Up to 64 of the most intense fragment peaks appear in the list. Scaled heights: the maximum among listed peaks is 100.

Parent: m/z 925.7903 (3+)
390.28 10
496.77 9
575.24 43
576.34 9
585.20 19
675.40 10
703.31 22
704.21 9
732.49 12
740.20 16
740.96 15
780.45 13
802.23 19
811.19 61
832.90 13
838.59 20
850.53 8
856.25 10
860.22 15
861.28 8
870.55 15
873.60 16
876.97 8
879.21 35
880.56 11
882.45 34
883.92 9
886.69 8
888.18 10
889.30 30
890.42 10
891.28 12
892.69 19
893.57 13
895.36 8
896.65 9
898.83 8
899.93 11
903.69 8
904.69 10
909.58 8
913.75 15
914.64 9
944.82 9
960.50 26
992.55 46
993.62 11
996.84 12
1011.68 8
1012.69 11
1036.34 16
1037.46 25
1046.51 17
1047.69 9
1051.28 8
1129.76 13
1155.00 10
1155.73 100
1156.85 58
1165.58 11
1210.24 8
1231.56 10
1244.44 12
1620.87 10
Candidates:
* [TMT6plex]-SWGGYVLYPQVMEFWQGQTNR, almost certain
Formula: C126[13C]4H184N31[15N]O34S
Monoisotopic mass: 2774.3478 Da
Error: +0.5 ppm
Intensity explained: 53%
Bonds covered: 12 of 20
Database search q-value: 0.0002
Protein match: Pyridoxine-5'-phosphate oxidase (PNPO, Q9NVS9)
Location: 205-225
Residues the ladder does not order: S1-Y5, P9-M12, N20-R21
Ions assigned: 1155.73 is b8, 811.19 is y13²⁺, 1156.85 is b8+i, 992.55 is b7, 575.24 is y5, 879.21 is b6, 889.30 is y7, 1037.46 is b15²⁺, 703.31 is y6, 892.69 is y14²⁺, 1036.34 is y8, 870.55 is b13²⁺, 1129.76 is b17²⁺, 780.45 is b5, 1244.44 is b19²⁺, 993.62 is b7+i, 1165.58 is y9, 390.28 is y3, 890.42 is y7+i, 1620.87 is y13, 576.34 is y5+i, 704.21 is y6+i

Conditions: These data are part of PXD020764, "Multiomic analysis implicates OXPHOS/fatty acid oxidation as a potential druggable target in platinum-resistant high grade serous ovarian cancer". The sample derives from Homo sapiens. Conditions of this sample: material: cells; health: high grade serous ovarian cancer; extract: acetyl-lysine peptide enrichment (acetylome); multiplexed conditions: cell line pairs (platinum-sensitive and resistant), carboplatin 8 h, 24 h or vehicle, plus bridge channel. The sample was digested using trypsin. Peptides were fragmented with CID and the spectra were recorded on Orbitrap Fusion. The fragment scans are low resolution (about ±0.5 m/z).